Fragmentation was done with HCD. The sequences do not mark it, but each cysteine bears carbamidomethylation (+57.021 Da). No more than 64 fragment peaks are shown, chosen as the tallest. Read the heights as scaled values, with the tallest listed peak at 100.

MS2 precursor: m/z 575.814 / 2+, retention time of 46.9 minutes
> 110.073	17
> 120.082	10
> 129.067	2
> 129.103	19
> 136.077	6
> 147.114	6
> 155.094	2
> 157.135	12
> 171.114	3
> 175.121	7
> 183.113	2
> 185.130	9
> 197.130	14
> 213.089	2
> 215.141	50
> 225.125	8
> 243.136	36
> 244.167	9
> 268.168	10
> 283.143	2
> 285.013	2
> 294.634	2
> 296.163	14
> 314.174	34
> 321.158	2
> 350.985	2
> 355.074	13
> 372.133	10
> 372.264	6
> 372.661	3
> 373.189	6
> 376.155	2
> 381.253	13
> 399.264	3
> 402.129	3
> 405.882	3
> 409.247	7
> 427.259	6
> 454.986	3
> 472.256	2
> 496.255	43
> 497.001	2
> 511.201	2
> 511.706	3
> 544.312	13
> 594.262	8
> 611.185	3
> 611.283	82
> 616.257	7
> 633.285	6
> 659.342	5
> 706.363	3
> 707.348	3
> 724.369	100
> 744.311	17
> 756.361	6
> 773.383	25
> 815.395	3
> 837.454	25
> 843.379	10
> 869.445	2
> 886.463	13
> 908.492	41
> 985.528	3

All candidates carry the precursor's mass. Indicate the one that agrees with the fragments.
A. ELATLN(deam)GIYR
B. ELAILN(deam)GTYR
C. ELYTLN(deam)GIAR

Answer: B (ELAILN(deam)GTYR). b and y ions matched: 5 for A, 9 for B and 3 for C.

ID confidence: secure, 99%
Fragment assignments: y6+ = 724.369, y5+ = 611.283, a2+ = 215.141, y4+ = 496.255, y8+ = 908.492, b2+ = 243.136, b3+ = 314.174, y7+ = 837.454, b3-H2O+ = 296.163, int LA-CO = 157.135, int LA = 185.130, b2-H2O+ = 225.125, y5-NH3+ = 594.262, y1+ = 175.121, b4-H2O+ = 409.247, b4+ = 427.259, immonium Y = 136.077, y6-NH3+ = 707.348, y6-H2O+ = 706.363, a4+ = 399.264, y2-NH3+ = 321.158